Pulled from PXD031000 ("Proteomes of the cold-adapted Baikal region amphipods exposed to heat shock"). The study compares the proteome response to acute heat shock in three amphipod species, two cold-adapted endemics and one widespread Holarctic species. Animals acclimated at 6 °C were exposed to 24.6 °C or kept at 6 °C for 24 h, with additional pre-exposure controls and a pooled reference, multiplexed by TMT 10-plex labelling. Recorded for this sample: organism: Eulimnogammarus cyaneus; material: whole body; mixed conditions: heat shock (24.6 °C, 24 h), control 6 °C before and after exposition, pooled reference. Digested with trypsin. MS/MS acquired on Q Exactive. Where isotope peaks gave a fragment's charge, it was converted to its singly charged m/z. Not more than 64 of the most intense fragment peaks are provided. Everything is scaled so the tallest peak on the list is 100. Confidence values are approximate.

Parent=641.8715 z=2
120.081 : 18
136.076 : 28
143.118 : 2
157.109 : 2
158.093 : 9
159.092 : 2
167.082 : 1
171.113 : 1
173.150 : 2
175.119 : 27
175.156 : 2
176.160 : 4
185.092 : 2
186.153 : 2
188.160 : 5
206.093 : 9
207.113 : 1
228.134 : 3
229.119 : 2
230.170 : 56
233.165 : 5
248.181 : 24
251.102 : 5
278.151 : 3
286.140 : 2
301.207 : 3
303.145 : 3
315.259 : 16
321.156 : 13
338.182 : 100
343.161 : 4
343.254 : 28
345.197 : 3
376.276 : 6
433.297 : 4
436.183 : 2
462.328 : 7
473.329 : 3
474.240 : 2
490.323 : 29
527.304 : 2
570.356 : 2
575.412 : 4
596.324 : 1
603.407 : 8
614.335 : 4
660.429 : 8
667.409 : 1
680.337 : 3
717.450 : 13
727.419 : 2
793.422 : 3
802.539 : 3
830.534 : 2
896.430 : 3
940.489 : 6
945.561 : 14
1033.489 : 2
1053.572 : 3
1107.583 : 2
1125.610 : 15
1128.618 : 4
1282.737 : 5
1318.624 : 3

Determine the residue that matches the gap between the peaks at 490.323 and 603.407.
Delta = 113.084; match: leucine or isoleucine (L/I) (residue mass 113.084).

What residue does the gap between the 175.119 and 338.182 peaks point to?
Observed difference: 163.063. Matching residue: tyrosine (Y). Residue mass: 163.063.

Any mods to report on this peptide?
Yes, the peptide carries a TMT 6/10/11-plex tag on the N-terminus.

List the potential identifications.
[TMT6plex]-LFIGGLDYR - confident

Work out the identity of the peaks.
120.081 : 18 imm F
136.076 : 28 imm Y
143.118 : 2 int. IG-28
157.109 : 2 y1-18
158.093 : 9 y1-17
159.092 : 2 none
167.082 : 1 none
171.113 : 1 int. IG
173.150 : 2 none
175.119 : 27 y1
175.156 : 2 none
176.160 : 4 none
185.092 : 2 none
186.153 : 2 none
188.160 : 5 none
206.093 : 9 none
207.113 : 1 none
228.134 : 3 int. IGG
229.119 : 2 int. LD
230.170 : 56 intact tag
233.165 : 5 none
248.181 : 24 none
251.102 : 5 none
278.151 : 3 none
286.140 : 2 int. GLD
301.207 : 3 none
303.145 : 3 none
315.259 : 16 a1
321.156 : 13 y2-17
338.182 : 100 y2
343.161 : 4 int. GGLD
343.254 : 28 b1
345.197 : 3 none
376.276 : 6 none
433.297 : 4 none
436.183 : 2 y3-17
462.328 : 7 a2
473.329 : 3 none
474.240 : 2 none
490.323 : 29 b2
527.304 : 2 none
570.356 : 2 none
575.412 : 4 a3
596.324 : 1 none
603.407 : 8 b3
614.335 : 4 none
660.429 : 8 b4
667.409 : 1 none
680.337 : 3 y6
717.450 : 13 b5
727.419 : 2 none
793.422 : 3 y7
802.539 : 3 a6
830.534 : 2 b6
896.430 : 3 none
940.489 : 6 y8
945.561 : 14 b7
1033.489 : 2 none
1053.572 : 3 none
1107.583 : 2 none
1125.610 : 15 none
1128.618 : 4 none
1282.737 : 5 prec
1318.624 : 3 none

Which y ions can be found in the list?
y1, y2, y6, y7 and y8.